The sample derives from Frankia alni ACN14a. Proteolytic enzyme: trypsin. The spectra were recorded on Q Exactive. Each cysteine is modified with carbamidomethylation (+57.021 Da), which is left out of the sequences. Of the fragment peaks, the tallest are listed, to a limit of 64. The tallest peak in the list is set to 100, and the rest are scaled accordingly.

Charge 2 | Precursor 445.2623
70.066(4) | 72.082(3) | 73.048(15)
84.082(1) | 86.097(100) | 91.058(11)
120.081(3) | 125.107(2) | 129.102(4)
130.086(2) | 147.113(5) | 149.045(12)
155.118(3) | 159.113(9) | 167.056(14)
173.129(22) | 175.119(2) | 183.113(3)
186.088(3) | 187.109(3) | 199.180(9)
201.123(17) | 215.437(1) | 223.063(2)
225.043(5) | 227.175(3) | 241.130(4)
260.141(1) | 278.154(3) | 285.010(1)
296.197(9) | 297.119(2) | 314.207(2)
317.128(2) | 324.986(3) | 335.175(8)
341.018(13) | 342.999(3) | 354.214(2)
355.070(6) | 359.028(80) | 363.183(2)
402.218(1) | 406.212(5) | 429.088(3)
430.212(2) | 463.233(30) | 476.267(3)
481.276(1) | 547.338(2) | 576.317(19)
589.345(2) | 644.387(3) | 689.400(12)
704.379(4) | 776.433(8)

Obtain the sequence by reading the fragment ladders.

Neutral precursor mass: 888.510 Da, from m/z 445.2623 at charge 2+.

y series, reading in from the C-terminus, initial value water plus a proton (19.018):
y1 147.113: +128.095 = K
y2 278.154: +131.041 = M
y3 335.175: +57.021 = G
y4 406.212: +71.037 = A
y5 463.233: +57.021 = G
y6 576.317: +113.084 = L/I
y7 689.400: +113.083 = L/I
y8 776.433: +87.033 = S
Delta mass, final y ion to intact peptide (MH+): 113.08 = L/I

b series | from N-terminus | start H+ (1.007):
b2 201.123: +200.116 = a gap that fits L/I + S, or T + V (order open)
b3 314.207: +113.084 = L/I

The peptide LSLIGAGMK is the match, with a theoretical mass of 888.510 Da. The masses do not tell L from I, so that choice is not read from the ladders.

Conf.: near certain, 99%
Fragment annotation: 84.082 [imm. K-NH3]; 86.097 [imm. L/I]; 129.102 [y1-H2O]; 130.086 [y1-NH3]; 147.113 [y1]; 173.129 [a2]; 183.113 [b2-H2O]; 186.088 [internal GAG]; 199.180 [internal LI-CO]; 201.123 [b2]; 227.175 [internal LI]; 260.141 [y2-H2O]; 278.154 [y2]; 296.197 [b3-H2O]; 314.207 [b3]; 317.128 [internal GAGM]; 335.175 [y3]; 406.212 [y4]; 463.233 [y5]; 576.317 [y6]; 689.400 [y7]; 776.433 [y8]